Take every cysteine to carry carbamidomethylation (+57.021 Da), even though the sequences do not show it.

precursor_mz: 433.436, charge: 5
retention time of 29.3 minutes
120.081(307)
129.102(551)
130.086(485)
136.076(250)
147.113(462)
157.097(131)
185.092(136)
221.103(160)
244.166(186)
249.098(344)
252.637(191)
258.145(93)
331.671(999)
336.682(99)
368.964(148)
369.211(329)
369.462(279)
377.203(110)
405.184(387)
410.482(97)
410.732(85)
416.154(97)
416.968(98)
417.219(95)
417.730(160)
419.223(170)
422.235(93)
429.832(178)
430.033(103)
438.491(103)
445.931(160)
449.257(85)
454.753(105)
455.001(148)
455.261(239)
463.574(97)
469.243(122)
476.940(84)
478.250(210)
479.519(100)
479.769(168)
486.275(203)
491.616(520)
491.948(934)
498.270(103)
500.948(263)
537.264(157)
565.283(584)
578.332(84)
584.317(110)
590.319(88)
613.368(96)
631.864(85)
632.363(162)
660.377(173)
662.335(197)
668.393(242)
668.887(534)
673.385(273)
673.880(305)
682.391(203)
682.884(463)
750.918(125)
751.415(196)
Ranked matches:
1. [-17.0265]-QHVRPAPPRLQTHPSTTEK [almost certain]
Molecular formula: C94H151N31O28 | Cleavages seen: 10 of 18 | From protein: Ankyrin repeat domain-containing protein 17 isoform X1 (LOC113496677, A0A7E5VUF2) | Protein positions: 2038-2056 | Organism: Trichoplusia ni | Measured neutral mass: 2162.144 Da
Annotation: 129.102 -> y1-H2O | 130.086 -> y1-NH3 | 147.113 -> y1 | 221.103 -> a2 | 249.098 -> b2 | 252.637 -> b4++ | 258.145 -> y2-H2O | 331.671 -> y6++ | 336.682 -> b6++ | 377.203 -> y3 | 429.832 -> precursor-H2O^5 | 430.033 -> precursor-NH3^5 | 478.250 -> y4 | 565.283 -> y5 | 632.363 -> b11++ | 662.335 -> y6 | 673.880 -> b12-H2O++ | 682.884 -> b12++ | 751.415 -> b13++

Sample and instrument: Biological source: Trichoplusia ni. Sample details: strain: High Five cells; material: purified recombinant human UBR4/KCMF1/CALM1 complex with copurified insect proteins; extract: HisTrap affinity and size-exclusion purification. Protein cleavage by trypsin. Instrument: Orbitrap Exploris 480; fragmentation: HCD.